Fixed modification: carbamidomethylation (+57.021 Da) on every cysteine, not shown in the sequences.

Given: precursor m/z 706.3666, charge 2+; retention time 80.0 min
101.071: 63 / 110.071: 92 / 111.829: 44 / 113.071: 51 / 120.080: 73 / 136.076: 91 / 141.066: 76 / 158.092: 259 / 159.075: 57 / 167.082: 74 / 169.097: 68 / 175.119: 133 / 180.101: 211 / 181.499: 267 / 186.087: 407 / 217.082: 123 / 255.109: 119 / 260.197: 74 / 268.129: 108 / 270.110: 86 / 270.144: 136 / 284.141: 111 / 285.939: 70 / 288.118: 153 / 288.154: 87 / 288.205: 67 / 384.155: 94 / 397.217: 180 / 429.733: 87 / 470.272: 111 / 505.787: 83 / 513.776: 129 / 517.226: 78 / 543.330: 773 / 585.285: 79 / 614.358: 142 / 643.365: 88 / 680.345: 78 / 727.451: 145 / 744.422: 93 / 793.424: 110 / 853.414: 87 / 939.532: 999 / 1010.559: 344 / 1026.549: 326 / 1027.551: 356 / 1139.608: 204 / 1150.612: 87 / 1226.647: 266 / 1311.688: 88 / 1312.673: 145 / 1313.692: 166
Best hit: NASEAPDLAPWLK [firm]
Molecular formula: C64H98N16O20; Monoisotopic mass: 1410.7143 Da; Precursor error: +3.1 ppm; Bonds covered: 7 of 12; Source protein: Serine aminopeptidase S33 domain-containing protein (TGME49_286580, S8F5C0); Species: Toxoplasma gondii; Neutral mass: 1410.719 Da; Stretches of unproven order: N1-A2, P6-D7, L8-A9, P10-W11, L12-K13
Fragment assignments:
141.066	int. AS-H2O
158.092	a2
159.075	int. AS
169.097	int. AP
186.087	b2
217.082	int. SE
255.109	b3-H2O
260.197	y2
270.110	int. ASE-H2O
284.141	int. PW
288.118	int. ASE
384.155	b4-H2O
470.272	y8++
505.787	y9++
543.330	y4
680.345	int. PDLAPW
727.451	y6
939.532	y8
1010.559	y9
1139.608	y10
1226.647	y11
Another precursor seems to contribute: SSIIQQHNLQVIM[+15.9949]PSTPANTFHALR, 4+, precursor 705.62. Ions: y1 175.119, b3 288.154, y2 288.205, y5 643.365, y9 1026.549, y12 1311.688

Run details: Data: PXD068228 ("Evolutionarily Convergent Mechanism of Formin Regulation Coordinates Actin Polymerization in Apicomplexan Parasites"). Species: Toxoplasma gondii ME49. Experimental condition: strain: ME49; extract: in-gel tryptic digest. Protease used: trypsin. Acquisition instrument: Orbitrap Eclipse.